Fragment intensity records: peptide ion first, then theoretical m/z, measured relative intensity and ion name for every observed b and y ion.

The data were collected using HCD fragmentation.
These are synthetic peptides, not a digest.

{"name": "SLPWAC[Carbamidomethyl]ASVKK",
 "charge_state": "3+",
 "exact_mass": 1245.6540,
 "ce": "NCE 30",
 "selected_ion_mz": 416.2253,
 "data": [
  {"peak_mz": 147.113, "rel_int": 39, "assignment": "y1"},
  {"peak_mz": 201.123, "rel_int": 44, "assignment": "b2"},
  {"peak_mz": 231.158, "rel_int": 2, "assignment": "y4²⁺"},
  {"peak_mz": 275.208, "rel_int": 27, "assignment": "y2"},
  {"peak_mz": 346.692, "rel_int": 5, "assignment": "y6²⁺"},
  {"peak_mz": 374.276, "rel_int": 9, "assignment": "y3"},
  {"peak_mz": 382.210, "rel_int": 13, "assignment": "y7²⁺"},
  {"peak_mz": 461.308, "rel_int": 22, "assignment": "y4"},
  {"peak_mz": 475.250, "rel_int": 27, "assignment": "y8²⁺"},
  {"peak_mz": 523.776, "rel_int": 100, "assignment": "y9²⁺"},
  {"peak_mz": 532.345, "rel_int": 17, "assignment": "y5"},
  {"peak_mz": 692.376, "rel_int": 34, "assignment": "y6"},
  {"peak_mz": 763.413, "rel_int": 100, "assignment": "y7"},
  {"peak_mz": 949.492, "rel_int": 46, "assignment": "y8"}
]}

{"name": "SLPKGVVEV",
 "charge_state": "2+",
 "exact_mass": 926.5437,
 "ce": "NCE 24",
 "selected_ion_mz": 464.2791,
 "data": [
  {"peak_mz": 118.086, "rel_int": 34, "assignment": "y1"},
  {"peak_mz": 201.123, "rel_int": 46, "assignment": "b2"},
  {"peak_mz": 247.129, "rel_int": 9, "assignment": "y2"},
  {"peak_mz": 291.684, "rel_int": 4, "assignment": "b6²⁺"},
  {"peak_mz": 298.176, "rel_int": 1, "assignment": "b3"},
  {"peak_mz": 341.218, "rel_int": 2, "assignment": "b7²⁺"},
  {"peak_mz": 346.197, "rel_int": 2, "assignment": "y3"},
  {"peak_mz": 364.221, "rel_int": 66, "assignment": "y7²⁺"},
  {"peak_mz": 405.740, "rel_int": 4, "assignment": "b8²⁺"},
  {"peak_mz": 420.763, "rel_int": 1, "assignment": "y8²⁺"},
  {"peak_mz": 426.271, "rel_int": 1, "assignment": "b4"},
  {"peak_mz": 483.293, "rel_int": 1, "assignment": "b5"},
  {"peak_mz": 502.287, "rel_int": 1, "assignment": "y5"},
  {"peak_mz": 582.361, "rel_int": 14, "assignment": "b6"},
  {"peak_mz": 630.382, "rel_int": 2, "assignment": "y6"},
  {"peak_mz": 681.429, "rel_int": 23, "assignment": "b7"},
  {"peak_mz": 727.435, "rel_int": 100, "assignment": "y7"},
  {"peak_mz": 810.472, "rel_int": 28, "assignment": "b8"}
]}

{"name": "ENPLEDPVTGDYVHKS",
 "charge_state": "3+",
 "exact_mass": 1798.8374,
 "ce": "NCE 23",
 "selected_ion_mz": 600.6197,
 "data": [
  {"peak_mz": 106.050, "rel_int": 1, "assignment": "y1"},
  {"peak_mz": 234.145, "rel_int": 4, "assignment": "y2"},
  {"peak_mz": 244.093, "rel_int": 29, "assignment": "b2"},
  {"peak_mz": 317.171, "rel_int": 1, "assignment": "y5²⁺"},
  {"peak_mz": 341.146, "rel_int": 1, "assignment": "b3"},
  {"peak_mz": 371.204, "rel_int": 3, "assignment": "y3"},
  {"peak_mz": 403.196, "rel_int": 2, "assignment": "y7²⁺"},
  {"peak_mz": 453.719, "rel_int": 8, "assignment": "y8²⁺"},
  {"peak_mz": 454.230, "rel_int": 4, "assignment": "b4"},
  {"peak_mz": 470.272, "rel_int": 1, "assignment": "y4"},
  {"peak_mz": 503.254, "rel_int": 1, "assignment": "y9²⁺"},
  {"peak_mz": 551.780, "rel_int": 19, "assignment": "y10²⁺"},
  {"peak_mz": 609.293, "rel_int": 26, "assignment": "y11²⁺"},
  {"peak_mz": 633.336, "rel_int": 2, "assignment": "y5"},
  {"peak_mz": 673.815, "rel_int": 31, "assignment": "y12²⁺"},
  {"peak_mz": 698.299, "rel_int": 3, "assignment": "b6"},
  {"peak_mz": 730.357, "rel_int": 11, "assignment": "y13²⁺"},
  {"peak_mz": 748.362, "rel_int": 1, "assignment": "y6"},
  {"peak_mz": 778.883, "rel_int": 100, "assignment": "y14²⁺"},
  {"peak_mz": 795.352, "rel_int": 2, "assignment": "b7"},
  {"peak_mz": 805.384, "rel_int": 5, "assignment": "y7"},
  {"peak_mz": 835.905, "rel_int": 1, "assignment": "y15²⁺"},
  {"peak_mz": 894.420, "rel_int": 1, "assignment": "b8"},
  {"peak_mz": 906.432, "rel_int": 10, "assignment": "y8"},
  {"peak_mz": 1005.500, "rel_int": 1, "assignment": "y9"},
  {"peak_mz": 1102.553, "rel_int": 3, "assignment": "y10"},
  {"peak_mz": 1217.580, "rel_int": 1, "assignment": "y11"}
]}

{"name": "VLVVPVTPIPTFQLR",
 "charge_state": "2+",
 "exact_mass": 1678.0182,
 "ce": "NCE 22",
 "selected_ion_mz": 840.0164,
 "data": [
  {"peak_mz": 175.119, "rel_int": 5, "assignment": "y1"},
  {"peak_mz": 213.160, "rel_int": 13, "assignment": "b2"},
  {"peak_mz": 312.228, "rel_int": 70, "assignment": "b3"},
  {"peak_mz": 411.297, "rel_int": 52, "assignment": "b4"},
  {"peak_mz": 536.811, "rel_int": 2, "assignment": "y9²⁺"},
  {"peak_mz": 607.418, "rel_int": 5, "assignment": "b6"},
  {"peak_mz": 634.872, "rel_int": 85, "assignment": "y11²⁺"},
  {"peak_mz": 684.406, "rel_int": 24, "assignment": "y12²⁺"},
  {"peak_mz": 708.465, "rel_int": 9, "assignment": "b7"},
  {"peak_mz": 761.430, "rel_int": 7, "assignment": "y6"},
  {"peak_mz": 971.567, "rel_int": 24, "assignment": "y8"},
  {"peak_mz": 1072.615, "rel_int": 10, "assignment": "y9"},
  {"peak_mz": 1268.736, "rel_int": 100, "assignment": "y11"},
  {"peak_mz": 1367.805, "rel_int": 5, "assignment": "y12"}
]}

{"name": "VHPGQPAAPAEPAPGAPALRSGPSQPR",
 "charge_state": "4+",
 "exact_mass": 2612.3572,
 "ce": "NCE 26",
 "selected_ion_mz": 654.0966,
 "data": [
  {"peak_mz": 175.119, "rel_int": 1, "assignment": "y1"},
  {"peak_mz": 237.135, "rel_int": 4, "assignment": "b2"},
  {"peak_mz": 308.664, "rel_int": 2, "assignment": "b6²⁺"},
  {"peak_mz": 344.182, "rel_int": 3, "assignment": "b7²⁺"},
  {"peak_mz": 379.701, "rel_int": 6, "assignment": "b8²⁺"},
  {"peak_mz": 389.219, "rel_int": 1, "assignment": "y11³⁺"},
  {"peak_mz": 391.209, "rel_int": 1, "assignment": "b4"},
  {"peak_mz": 428.227, "rel_int": 5, "assignment": "b9²⁺"},
  {"peak_mz": 463.746, "rel_int": 5, "assignment": "b10²⁺"},
  {"peak_mz": 464.257, "rel_int": 49, "assignment": "y14³⁺"},
  {"peak_mz": 487.936, "rel_int": 2, "assignment": "y15³⁺"},
  {"peak_mz": 519.267, "rel_int": 8, "assignment": "b5"},
  {"peak_mz": 520.286, "rel_int": 21, "assignment": "y16³⁺"},
  {"peak_mz": 528.267, "rel_int": 12, "assignment": "b11²⁺"},
  {"peak_mz": 534.799, "rel_int": 1, "assignment": "y10²⁺"},
  {"peak_mz": 563.301, "rel_int": 1, "assignment": "y17³⁺"},
  {"peak_mz": 576.793, "rel_int": 6, "assignment": "b12²⁺"},
  {"peak_mz": 583.325, "rel_int": 9, "assignment": "y11²⁺"},
  {"peak_mz": 584.315, "rel_int": 2, "assignment": "y5"},
  {"peak_mz": 612.312, "rel_int": 6, "assignment": "b13²⁺"},
  {"peak_mz": 616.320, "rel_int": 1, "assignment": "b6"},
  {"peak_mz": 618.844, "rel_int": 2, "assignment": "y12²⁺"},
  {"peak_mz": 619.331, "rel_int": 21, "assignment": "y19³⁺"},
  {"peak_mz": 643.010, "rel_int": 2, "assignment": "y20³⁺"},
  {"peak_mz": 647.355, "rel_int": 8, "assignment": "y13²⁺"},
  {"peak_mz": 687.357, "rel_int": 7, "assignment": "b7"},
  {"peak_mz": 689.349, "rel_int": 1, "assignment": "b15²⁺"},
  {"peak_mz": 695.881, "rel_int": 100, "assignment": "y14²⁺"},
  {"peak_mz": 699.040, "rel_int": 1, "assignment": "y22³⁺"},
  {"peak_mz": 724.868, "rel_int": 1, "assignment": "b16²⁺"},
  {"peak_mz": 728.369, "rel_int": 1, "assignment": "y7"},
  {"peak_mz": 731.400, "rel_int": 11, "assignment": "y15²⁺"},
  {"peak_mz": 758.394, "rel_int": 39, "assignment": "b8"},
  {"peak_mz": 779.926, "rel_int": 96, "assignment": "y16²⁺"},
  {"peak_mz": 793.084, "rel_int": 2, "assignment": "y25³⁺"},
  {"peak_mz": 844.447, "rel_int": 8, "assignment": "y17²⁺"},
  {"peak_mz": 855.447, "rel_int": 1, "assignment": "b9"},
  {"peak_mz": 879.966, "rel_int": 5, "assignment": "y18²⁺"},
  {"peak_mz": 926.484, "rel_int": 6, "assignment": "b10"},
  {"peak_mz": 928.492, "rel_int": 12, "assignment": "y19²⁺"},
  {"peak_mz": 964.011, "rel_int": 1, "assignment": "y20²⁺"},
  {"peak_mz": 1048.056, "rel_int": 1, "assignment": "y22²⁺"},
  {"peak_mz": 1055.527, "rel_int": 21, "assignment": "b11"},
  {"peak_mz": 1223.617, "rel_int": 5, "assignment": "b13"}
]}

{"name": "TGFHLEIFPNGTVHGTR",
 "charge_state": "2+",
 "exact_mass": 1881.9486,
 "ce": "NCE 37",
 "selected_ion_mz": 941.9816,
 "data": [
  {"peak_mz": 159.076, "rel_int": 4, "assignment": "b2"},
  {"peak_mz": 175.119, "rel_int": 10, "assignment": "y1"},
  {"peak_mz": 333.188, "rel_int": 15, "assignment": "y3"},
  {"peak_mz": 443.204, "rel_int": 73, "assignment": "b4"},
  {"peak_mz": 469.744, "rel_int": 4, "assignment": "y9²⁺"},
  {"peak_mz": 470.247, "rel_int": 19, "assignment": "y4"},
  {"peak_mz": 556.288, "rel_int": 45, "assignment": "b5"},
  {"peak_mz": 569.315, "rel_int": 6, "assignment": "y5"},
  {"peak_mz": 685.330, "rel_int": 55, "assignment": "b6"},
  {"peak_mz": 727.385, "rel_int": 10, "assignment": "y7"},
  {"peak_mz": 798.414, "rel_int": 15, "assignment": "b7"},
  {"peak_mz": 804.402, "rel_int": 3, "assignment": "b15²⁺"},
  {"peak_mz": 841.427, "rel_int": 8, "assignment": "y8"},
  {"peak_mz": 938.480, "rel_int": 100, "assignment": "y9"},
  {"peak_mz": 1042.536, "rel_int": 4, "assignment": "b9"},
  {"peak_mz": 1085.549, "rel_int": 67, "assignment": "y10"},
  {"peak_mz": 1198.633, "rel_int": 46, "assignment": "y11"},
  {"peak_mz": 1327.675, "rel_int": 64, "assignment": "y12"},
  {"peak_mz": 1440.759, "rel_int": 41, "assignment": "y13"}
]}

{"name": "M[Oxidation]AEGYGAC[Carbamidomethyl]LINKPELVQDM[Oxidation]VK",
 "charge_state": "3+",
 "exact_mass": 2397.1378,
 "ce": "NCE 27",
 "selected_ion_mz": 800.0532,
 "data": [
  {"peak_mz": 147.113, "rel_int": 31, "assignment": "y1"},
  {"peak_mz": 219.080, "rel_int": 100, "assignment": "b2"},
  {"peak_mz": 348.122, "rel_int": 75, "assignment": "b3"},
  {"peak_mz": 393.217, "rel_int": 10, "assignment": "y3"},
  {"peak_mz": 405.144, "rel_int": 19, "assignment": "b4"},
  {"peak_mz": 508.244, "rel_int": 10, "assignment": "y4"},
  {"peak_mz": 537.779, "rel_int": 10, "assignment": "y9²⁺"},
  {"peak_mz": 568.207, "rel_int": 13, "assignment": "b5"},
  {"peak_mz": 636.302, "rel_int": 11, "assignment": "y5"},
  {"peak_mz": 658.848, "rel_int": 18, "assignment": "y11²⁺"},
  {"peak_mz": 715.390, "rel_int": 19, "assignment": "y12²⁺"},
  {"peak_mz": 771.932, "rel_int": 12, "assignment": "y13²⁺"},
  {"peak_mz": 851.947, "rel_int": 35, "assignment": "y14²⁺"},
  {"peak_mz": 887.466, "rel_int": 20, "assignment": "y15²⁺"},
  {"peak_mz": 915.976, "rel_int": 89, "assignment": "y16²⁺"},
  {"peak_mz": 1026.019, "rel_int": 99, "assignment": "y18²⁺"},
  {"peak_mz": 1074.550, "rel_int": 83, "assignment": "y9"},
  {"peak_mz": 1090.540, "rel_int": 70, "assignment": "y19²⁺"},
  {"peak_mz": 1316.688, "rel_int": 16, "assignment": "y11"}
]}

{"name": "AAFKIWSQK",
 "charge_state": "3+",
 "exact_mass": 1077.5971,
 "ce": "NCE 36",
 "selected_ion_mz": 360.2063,
 "data": [
  {"peak_mz": 143.081, "rel_int": 24, "assignment": "b2"},
  {"peak_mz": 147.113, "rel_int": 49, "assignment": "y1"},
  {"peak_mz": 275.171, "rel_int": 25, "assignment": "y2"},
  {"peak_mz": 362.203, "rel_int": 100, "assignment": "y3"},
  {"peak_mz": 395.235, "rel_int": 5, "assignment": "y6²⁺"},
  {"peak_mz": 468.769, "rel_int": 1, "assignment": "y7²⁺"},
  {"peak_mz": 531.329, "rel_int": 1, "assignment": "b5"},
  {"peak_mz": 548.283, "rel_int": 62, "assignment": "y4"},
  {"peak_mz": 661.367, "rel_int": 38, "assignment": "y5"},
  {"peak_mz": 789.462, "rel_int": 11, "assignment": "y6"},
  {"peak_mz": 936.530, "rel_int": 1, "assignment": "y7"}
]}